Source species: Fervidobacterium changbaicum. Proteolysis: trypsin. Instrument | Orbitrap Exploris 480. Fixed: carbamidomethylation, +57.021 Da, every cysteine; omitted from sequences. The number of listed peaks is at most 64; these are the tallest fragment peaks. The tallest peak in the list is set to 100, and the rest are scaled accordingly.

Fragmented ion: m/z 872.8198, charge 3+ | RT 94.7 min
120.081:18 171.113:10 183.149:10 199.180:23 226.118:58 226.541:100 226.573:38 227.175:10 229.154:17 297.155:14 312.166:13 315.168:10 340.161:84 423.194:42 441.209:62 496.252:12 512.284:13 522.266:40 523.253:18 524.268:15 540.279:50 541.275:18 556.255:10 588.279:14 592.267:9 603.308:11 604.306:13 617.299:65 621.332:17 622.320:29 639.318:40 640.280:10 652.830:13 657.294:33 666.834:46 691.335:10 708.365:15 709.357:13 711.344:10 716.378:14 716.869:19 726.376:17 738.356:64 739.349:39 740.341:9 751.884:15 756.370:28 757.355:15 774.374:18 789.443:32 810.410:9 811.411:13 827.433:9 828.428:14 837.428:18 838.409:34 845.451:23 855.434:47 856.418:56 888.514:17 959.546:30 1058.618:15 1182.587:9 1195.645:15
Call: IIPPLITGHEMAGEVVAVGSAVTQVK (confidence 0.60)
Neutral mass: 2615.438 Da
Fragment assignments: 199.180 (a2), 227.175 (b2), 229.154 (y2-NH3), 789.443 (y8), 888.514 (y9), 959.546 (y10), 1058.618 (y11), 1195.645 (y24++)